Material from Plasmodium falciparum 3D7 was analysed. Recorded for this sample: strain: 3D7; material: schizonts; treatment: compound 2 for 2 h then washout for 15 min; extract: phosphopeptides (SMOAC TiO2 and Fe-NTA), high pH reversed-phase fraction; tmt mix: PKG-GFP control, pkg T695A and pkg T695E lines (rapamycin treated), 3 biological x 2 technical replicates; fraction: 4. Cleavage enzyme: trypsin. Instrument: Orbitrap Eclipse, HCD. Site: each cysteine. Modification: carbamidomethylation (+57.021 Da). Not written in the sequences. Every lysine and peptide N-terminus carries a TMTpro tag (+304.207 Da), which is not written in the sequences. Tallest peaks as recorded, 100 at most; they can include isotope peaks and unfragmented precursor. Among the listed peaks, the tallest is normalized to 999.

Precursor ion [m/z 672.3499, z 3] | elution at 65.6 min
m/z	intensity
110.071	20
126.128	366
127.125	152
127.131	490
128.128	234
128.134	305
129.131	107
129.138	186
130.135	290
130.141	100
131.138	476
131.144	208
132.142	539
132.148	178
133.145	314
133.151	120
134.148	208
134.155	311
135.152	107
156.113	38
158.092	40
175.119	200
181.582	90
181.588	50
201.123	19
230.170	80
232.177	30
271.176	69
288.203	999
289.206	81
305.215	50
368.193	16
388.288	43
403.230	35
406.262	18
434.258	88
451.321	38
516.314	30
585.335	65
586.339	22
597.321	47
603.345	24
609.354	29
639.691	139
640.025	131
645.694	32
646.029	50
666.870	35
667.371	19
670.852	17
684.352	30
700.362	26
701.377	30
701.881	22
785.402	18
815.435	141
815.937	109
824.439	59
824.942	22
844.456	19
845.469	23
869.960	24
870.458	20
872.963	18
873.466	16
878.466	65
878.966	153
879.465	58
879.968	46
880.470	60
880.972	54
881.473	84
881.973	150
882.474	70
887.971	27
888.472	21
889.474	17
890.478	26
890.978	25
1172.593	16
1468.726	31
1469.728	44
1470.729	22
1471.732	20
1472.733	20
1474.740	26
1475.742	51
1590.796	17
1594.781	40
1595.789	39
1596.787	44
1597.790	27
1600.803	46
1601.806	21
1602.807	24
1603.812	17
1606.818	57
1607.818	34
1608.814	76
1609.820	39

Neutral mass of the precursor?
Neutral mass: 2014.028 Da; formula: (m/z − 1.00728) × 3.

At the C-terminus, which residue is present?
Residue: arginine (R).

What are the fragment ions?
tag reporter = 126.128, tag reporter = 127.125, tag reporter = 127.131, tag reporter = 128.128, tag reporter = 128.134, tag reporter = 129.131, tag reporter = 129.138, tag reporter = 130.135, tag reporter = 130.141, tag reporter = 131.138, tag reporter = 131.144, tag reporter = 132.142, tag reporter = 132.148, tag reporter = 133.145, tag reporter = 133.151, tag reporter = 134.148, tag reporter = 134.155, tag reporter = 135.152, y1-17 = 158.092, y1 = 175.119, y2-17 = 271.176, y2 = 288.203, y2+i = 289.206, tag ion = 305.215, y3 = 403.230, a1 = 406.262, b1 = 434.258, y4 = 516.314, y5-98 = 585.335, y5-98+i = 586.339, b2 = 597.321, b5(2+) = 609.354, precursor-98(3+) = 639.691, precursor-98(3+)+i = 640.025, b6(2+) = 666.870, b6(2+)+i = 667.371, b3 = 684.352, y6-98 = 700.362, b7-98(2+) = 701.377, b7-98(2+)+i = 701.881, b4 = 785.402, b9-98(2+) = 815.435, b9-98(2+)+i = 815.937

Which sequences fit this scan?
EYSTKDS[Phospho]IDLR, 99%